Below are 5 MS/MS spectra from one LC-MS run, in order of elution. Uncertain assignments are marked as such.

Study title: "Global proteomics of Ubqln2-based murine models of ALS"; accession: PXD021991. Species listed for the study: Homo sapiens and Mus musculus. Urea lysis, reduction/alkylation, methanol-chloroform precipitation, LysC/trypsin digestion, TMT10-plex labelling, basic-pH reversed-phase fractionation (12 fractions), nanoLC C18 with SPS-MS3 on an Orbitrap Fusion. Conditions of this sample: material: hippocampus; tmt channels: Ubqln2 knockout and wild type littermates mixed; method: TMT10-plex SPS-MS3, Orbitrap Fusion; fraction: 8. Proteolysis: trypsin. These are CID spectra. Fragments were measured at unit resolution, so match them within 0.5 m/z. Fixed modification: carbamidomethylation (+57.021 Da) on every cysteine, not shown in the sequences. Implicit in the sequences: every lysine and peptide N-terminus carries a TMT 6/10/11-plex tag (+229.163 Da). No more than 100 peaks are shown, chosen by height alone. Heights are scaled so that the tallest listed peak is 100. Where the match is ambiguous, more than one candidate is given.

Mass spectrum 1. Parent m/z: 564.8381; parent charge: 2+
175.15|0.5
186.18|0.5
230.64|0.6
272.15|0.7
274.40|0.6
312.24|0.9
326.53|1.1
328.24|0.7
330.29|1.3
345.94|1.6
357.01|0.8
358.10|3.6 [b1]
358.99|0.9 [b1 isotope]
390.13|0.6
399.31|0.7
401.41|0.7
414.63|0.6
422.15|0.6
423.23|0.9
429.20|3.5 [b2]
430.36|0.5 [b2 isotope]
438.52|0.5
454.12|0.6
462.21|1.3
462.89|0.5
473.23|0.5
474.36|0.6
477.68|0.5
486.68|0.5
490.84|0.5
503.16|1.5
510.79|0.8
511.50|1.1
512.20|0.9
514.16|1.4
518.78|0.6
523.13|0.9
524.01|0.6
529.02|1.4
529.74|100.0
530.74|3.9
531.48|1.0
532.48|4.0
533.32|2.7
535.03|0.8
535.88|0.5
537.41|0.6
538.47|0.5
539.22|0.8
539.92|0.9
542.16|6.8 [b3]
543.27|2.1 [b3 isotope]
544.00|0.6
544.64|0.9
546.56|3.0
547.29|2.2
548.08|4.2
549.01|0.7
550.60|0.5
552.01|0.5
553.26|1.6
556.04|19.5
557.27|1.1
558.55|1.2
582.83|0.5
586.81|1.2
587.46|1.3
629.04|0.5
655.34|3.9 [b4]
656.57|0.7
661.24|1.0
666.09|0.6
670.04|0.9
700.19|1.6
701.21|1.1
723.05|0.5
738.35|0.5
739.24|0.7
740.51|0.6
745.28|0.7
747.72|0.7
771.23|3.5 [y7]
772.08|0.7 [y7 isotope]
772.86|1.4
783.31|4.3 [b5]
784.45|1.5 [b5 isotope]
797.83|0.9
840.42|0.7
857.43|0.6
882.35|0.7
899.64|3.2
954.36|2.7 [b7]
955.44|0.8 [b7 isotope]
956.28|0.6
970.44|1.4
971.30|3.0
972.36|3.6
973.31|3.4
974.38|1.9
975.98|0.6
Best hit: QAILQGNR (prob. 85%)
Molecular formula: C45[13C]4H86N15[15N]O14 | Explained intensity: 14%

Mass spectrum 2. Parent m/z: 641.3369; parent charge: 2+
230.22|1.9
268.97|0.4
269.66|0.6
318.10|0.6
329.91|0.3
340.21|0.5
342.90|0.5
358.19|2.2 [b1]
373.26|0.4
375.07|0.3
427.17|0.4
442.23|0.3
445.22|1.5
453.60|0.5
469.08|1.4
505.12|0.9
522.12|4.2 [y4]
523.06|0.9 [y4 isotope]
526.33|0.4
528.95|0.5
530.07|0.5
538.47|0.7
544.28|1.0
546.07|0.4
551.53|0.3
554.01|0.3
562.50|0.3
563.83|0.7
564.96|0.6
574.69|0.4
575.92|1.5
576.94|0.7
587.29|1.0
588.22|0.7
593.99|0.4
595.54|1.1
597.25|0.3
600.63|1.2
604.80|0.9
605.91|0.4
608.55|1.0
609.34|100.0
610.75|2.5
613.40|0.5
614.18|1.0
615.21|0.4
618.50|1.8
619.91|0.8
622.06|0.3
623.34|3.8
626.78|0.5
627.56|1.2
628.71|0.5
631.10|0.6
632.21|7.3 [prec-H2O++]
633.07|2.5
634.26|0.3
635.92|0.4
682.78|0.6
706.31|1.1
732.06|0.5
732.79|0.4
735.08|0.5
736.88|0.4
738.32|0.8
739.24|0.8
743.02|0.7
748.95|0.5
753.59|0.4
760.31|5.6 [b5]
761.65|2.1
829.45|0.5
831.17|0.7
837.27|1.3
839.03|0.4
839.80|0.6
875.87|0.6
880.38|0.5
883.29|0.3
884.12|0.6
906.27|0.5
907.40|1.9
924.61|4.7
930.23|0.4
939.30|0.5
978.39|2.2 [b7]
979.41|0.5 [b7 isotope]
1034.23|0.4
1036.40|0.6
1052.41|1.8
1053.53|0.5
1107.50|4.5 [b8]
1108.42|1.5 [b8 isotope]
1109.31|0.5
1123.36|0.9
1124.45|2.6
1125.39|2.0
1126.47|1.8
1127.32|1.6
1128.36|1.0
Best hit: QSVSEFAER (prob. 99%)
Molecular formula: C52[13C]4H89N14[15N]O19 | Explained intensity: 14%

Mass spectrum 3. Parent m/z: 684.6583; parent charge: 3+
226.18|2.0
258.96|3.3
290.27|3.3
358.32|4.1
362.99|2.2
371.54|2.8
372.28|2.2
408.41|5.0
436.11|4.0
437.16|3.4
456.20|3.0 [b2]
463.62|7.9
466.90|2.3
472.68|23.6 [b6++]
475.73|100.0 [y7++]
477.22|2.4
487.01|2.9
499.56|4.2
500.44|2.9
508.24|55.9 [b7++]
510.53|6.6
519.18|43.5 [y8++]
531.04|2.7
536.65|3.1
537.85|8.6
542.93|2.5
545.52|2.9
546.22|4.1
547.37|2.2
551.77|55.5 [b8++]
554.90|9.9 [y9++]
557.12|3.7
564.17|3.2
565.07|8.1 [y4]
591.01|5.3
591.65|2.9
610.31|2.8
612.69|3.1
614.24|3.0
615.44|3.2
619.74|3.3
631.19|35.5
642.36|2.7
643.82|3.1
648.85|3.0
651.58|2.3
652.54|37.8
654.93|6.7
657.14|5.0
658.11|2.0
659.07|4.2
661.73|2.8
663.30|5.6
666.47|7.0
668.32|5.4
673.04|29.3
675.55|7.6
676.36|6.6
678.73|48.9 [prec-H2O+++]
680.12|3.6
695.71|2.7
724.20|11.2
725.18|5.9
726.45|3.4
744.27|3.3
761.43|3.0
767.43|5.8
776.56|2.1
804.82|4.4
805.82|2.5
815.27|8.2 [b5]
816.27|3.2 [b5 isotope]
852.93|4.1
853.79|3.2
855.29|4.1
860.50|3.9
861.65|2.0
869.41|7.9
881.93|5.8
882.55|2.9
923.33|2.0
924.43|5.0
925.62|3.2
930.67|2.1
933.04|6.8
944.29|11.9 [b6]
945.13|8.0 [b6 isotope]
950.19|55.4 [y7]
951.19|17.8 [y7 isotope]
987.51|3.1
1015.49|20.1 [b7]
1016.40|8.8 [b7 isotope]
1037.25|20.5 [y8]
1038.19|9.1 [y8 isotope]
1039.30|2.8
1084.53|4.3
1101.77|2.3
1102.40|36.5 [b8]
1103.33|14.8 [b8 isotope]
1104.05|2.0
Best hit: ILTEEEASPQCQM(+15.99)DR (prob. 99%)
Molecular formula: C80[13C]4H139N22[15N]O32S2 | Explained intensity: 58%

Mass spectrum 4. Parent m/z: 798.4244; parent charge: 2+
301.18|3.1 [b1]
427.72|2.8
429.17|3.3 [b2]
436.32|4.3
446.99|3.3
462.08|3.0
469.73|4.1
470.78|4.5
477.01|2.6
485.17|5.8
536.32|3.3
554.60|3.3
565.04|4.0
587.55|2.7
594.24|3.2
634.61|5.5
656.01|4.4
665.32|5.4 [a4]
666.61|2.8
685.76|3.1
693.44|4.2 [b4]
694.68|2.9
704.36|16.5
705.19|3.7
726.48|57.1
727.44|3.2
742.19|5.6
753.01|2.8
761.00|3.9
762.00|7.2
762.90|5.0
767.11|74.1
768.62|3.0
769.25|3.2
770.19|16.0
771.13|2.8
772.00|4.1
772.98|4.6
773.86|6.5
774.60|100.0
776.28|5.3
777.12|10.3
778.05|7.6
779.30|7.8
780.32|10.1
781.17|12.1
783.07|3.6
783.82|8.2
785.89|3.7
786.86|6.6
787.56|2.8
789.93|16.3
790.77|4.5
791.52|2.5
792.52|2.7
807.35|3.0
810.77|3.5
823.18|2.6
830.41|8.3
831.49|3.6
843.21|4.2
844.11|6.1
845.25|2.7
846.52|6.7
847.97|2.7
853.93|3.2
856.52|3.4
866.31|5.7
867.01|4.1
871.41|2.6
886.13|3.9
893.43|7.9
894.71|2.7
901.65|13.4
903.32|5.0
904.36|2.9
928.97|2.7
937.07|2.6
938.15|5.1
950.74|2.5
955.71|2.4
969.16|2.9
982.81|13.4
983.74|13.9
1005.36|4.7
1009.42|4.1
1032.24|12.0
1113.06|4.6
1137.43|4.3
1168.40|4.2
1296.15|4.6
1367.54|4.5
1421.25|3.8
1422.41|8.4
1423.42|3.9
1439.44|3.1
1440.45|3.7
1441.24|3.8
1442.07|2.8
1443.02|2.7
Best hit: AQYTLMAQAVDR (prob. 60%)

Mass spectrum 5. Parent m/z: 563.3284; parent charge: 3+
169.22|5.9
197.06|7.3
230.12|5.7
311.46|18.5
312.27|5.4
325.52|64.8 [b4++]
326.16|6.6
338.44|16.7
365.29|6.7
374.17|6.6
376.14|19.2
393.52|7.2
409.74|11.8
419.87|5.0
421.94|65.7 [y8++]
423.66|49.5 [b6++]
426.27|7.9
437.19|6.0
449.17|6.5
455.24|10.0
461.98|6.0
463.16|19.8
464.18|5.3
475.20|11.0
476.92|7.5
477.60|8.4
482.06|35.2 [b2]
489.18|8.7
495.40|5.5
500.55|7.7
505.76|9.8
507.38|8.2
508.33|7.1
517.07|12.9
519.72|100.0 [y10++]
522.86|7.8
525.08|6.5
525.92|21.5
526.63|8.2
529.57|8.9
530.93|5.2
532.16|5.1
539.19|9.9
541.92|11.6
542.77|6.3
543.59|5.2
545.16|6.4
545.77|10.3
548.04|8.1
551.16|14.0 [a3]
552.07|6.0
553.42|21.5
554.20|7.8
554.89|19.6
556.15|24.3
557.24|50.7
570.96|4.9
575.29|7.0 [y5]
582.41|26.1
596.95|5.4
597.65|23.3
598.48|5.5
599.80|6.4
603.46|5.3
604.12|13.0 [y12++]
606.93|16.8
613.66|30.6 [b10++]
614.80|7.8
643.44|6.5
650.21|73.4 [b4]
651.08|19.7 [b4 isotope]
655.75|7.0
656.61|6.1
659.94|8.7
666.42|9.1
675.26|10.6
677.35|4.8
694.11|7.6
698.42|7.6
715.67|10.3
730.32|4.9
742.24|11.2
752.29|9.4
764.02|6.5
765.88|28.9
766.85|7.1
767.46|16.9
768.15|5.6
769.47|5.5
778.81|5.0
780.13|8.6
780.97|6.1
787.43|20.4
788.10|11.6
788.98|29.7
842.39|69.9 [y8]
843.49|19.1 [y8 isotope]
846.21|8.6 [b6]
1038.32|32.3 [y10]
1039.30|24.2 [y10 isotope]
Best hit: DHPAPVPGLLSLSR (prob. 98%)
Molecular formula: C73[13C]4H127N20[15N]O21 | Explained intensity: 42%